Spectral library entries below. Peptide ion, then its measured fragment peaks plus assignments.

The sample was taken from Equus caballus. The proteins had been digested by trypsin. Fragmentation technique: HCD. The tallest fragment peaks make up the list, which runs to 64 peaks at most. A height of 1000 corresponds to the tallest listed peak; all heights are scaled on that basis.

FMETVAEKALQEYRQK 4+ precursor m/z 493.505
140.071 ... 165
155.117 ... 56
158.096 ... 210
171.112 ... 49
173.091 ... 49
173.128 ... 213
175.119 ... 70
185.091 ... 106
185.165 ... 314
188.074 ... 121
195.077 ... 69
200.139 ... 69
201.087 ... 73
201.123 ... 69
203.118 ... 1000
213.087 ... 145
213.160 ... 82
233.095 ... 188
240.134 ... 163
251.122 ... 373 a2
255.145 ... 86
258.145 ... 77 y2-NH3
261.091 ... 115
266.150 ... 63
272.171 ... 76
279.116 ... 61 b2
294.145 ... 73
311.172 ... 48 int(AEK-H2O)
312.154 ... 72
327.203 ... 90
329.182 ... 76 int(AEK)
344.127 ... 65 int(MET-H2O)
362.138 ... 51 int(MET)
382.208 ... 69
383.193 ... 52
385.255 ... 73
391.198 ... 63
400.219 ... 74 int(AEKA)
431.273 ... 62 y3
466.241 ... 58
518.278 ... 84 y8++
548.317 ... 257
582.330 ... 149 y9++
594.335 ... 218 y4
638.343 ... 55 y10-NH3++
661.405 ... 123
682.369 ... 253 y11++
683.364 ... 59
723.378 ... 242 y5
731.904 ... 102 y12++
758.422 ... 66
775.446 ... 646
782.427 ... 104 y13++
834.417 ... 83 y6-NH3
846.952 ... 62 y14++
851.435 ... 271 y6
874.517 ... 58
907.462 ... 74
964.524 ... 293 y7
1018.536 ... 66 y8-NH3
1035.559 ... 375 y8
1163.655 ... 82 y9
1164.643 ... 53
1363.732 ... 62 y11
How sure: 99%